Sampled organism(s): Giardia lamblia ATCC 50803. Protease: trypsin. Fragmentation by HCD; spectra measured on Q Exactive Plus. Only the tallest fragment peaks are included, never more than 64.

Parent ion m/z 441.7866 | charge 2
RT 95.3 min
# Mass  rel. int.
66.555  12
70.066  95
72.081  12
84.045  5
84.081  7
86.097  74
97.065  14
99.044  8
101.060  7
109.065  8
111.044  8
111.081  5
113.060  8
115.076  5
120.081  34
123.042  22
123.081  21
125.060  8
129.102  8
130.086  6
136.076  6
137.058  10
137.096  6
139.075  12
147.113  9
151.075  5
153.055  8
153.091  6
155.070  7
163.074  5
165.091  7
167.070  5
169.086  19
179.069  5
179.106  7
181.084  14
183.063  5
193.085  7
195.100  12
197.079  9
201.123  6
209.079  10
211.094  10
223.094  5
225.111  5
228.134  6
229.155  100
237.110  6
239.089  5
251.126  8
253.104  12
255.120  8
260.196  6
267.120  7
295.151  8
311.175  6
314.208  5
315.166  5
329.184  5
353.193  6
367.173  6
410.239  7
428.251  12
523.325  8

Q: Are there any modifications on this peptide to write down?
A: No reportable modification.

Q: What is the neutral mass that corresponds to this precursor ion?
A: With 1.00728 as the proton mass, (m/z − 1.00728) × 2 = 881.559 Da.

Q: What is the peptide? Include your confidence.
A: LNTVILPL - high, 90%

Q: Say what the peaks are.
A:
* 229.16 = y2
* 228.13 = b2
* 329.18 = b3
* 428.25 = b4
* 311.18 = b3-H2O
* 410.24 = b4-H2O
* 523.33 = b5-H2O
* 201.12 = int. TV
* 314.21 = int. TVI
* 315.17 = int. NTV
* 70.07 = Imm-P
* 72.08 = Imm-V
* 86.10 = Imm-L/I